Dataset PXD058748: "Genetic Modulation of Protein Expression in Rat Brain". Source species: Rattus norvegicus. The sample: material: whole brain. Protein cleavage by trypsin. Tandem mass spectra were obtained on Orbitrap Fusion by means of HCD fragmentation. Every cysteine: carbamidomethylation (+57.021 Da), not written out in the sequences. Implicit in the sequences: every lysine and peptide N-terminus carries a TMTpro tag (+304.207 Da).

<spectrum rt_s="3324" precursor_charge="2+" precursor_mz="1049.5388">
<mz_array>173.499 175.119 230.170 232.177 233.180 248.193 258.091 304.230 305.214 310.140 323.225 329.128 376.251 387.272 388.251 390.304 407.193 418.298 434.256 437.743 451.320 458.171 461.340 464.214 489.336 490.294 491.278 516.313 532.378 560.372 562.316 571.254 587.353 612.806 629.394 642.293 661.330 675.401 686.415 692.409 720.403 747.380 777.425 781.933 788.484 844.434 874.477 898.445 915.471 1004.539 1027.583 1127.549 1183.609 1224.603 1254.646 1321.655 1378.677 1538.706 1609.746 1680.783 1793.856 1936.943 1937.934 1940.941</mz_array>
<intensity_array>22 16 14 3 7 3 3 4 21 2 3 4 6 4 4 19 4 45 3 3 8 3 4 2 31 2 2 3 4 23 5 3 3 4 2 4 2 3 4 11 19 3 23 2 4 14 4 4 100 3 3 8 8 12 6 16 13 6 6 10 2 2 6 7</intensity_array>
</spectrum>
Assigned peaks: y1 175.119, y3 387.272, y4 516.313, y5 587.353, y6 747.380, y7 844.434, y8 915.471, y10 1127.549, y11 1224.603, y11²⁺ 612.806, y12 1321.655, y12²⁺ 661.330, y13 1378.677, y14 1538.706, y15 1609.746, y16 1680.783, b1 418.298, b2 489.336, b3 560.372, b4 720.403, b5 777.425, b6 874.477, b9 1183.609, b10 1254.646, y8-NH3 898.445, a1 390.304, a2 461.340, a3 532.378, a4 692.409, int. PC 258.091, int. PPD 310.140, int. APC 329.128, int. PPPD 407.193, int. PCAE 458.171, int. PCAEL 571.254, cleaved tag 305.214
Top hit: LAACGPPPDAPCAELVR (secure)
Monoisotopic mass: 2097.0672 Da | Mass error: -2.0 ppm | Explained intensity: 77% | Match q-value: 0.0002 | Observed mass: 2097.063 Da | Order not shown by the fragments: P8-D9, L15-V16